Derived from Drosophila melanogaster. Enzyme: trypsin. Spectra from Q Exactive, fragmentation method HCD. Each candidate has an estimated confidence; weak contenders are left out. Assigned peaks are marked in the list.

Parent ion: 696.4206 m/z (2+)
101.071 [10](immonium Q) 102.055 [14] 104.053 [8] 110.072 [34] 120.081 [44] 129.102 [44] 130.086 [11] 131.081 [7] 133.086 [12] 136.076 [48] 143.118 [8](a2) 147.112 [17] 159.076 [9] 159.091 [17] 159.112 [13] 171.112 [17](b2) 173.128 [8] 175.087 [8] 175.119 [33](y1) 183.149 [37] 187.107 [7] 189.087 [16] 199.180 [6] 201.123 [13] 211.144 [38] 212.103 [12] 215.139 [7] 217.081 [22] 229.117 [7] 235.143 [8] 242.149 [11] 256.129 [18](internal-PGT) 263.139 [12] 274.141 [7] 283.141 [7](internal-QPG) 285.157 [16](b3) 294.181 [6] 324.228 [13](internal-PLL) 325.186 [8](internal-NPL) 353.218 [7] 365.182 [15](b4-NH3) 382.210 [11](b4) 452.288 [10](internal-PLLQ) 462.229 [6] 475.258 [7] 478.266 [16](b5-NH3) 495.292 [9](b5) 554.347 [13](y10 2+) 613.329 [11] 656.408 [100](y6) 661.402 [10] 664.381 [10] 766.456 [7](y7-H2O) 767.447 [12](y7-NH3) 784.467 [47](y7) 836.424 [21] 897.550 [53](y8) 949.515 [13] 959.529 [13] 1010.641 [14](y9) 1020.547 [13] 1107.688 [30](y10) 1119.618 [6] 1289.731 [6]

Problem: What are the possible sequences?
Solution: IGNPLLQPGTLIR (99%)

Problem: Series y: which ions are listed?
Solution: y1, y6, y7, y8, y9 and y10.